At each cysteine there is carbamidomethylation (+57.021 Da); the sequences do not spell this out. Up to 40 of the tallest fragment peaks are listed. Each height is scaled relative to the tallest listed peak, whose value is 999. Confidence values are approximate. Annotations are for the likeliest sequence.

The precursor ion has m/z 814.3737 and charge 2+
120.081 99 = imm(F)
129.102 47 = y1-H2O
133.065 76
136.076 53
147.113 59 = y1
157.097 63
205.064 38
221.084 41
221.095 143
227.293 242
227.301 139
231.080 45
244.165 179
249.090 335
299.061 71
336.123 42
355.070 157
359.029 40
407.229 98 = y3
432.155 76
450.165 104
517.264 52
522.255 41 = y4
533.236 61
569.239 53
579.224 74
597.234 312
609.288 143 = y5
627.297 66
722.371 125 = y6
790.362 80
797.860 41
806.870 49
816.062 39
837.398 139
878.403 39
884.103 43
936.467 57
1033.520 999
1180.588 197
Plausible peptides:
* NCFTPQTGLSDIM(ox)K [doubtful, 35%]
* YGQTSSGKTHTM(ox)EGK [doubtful, 30%]
* anything else [doubtful, 35%]
Measured neutral mass: 1626.733 Da

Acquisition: The sample material stems from Homo sapiens. Cleavage enzyme: trypsin. Fragmentation by HCD; spectra measured on Orbitrap Exploris 480.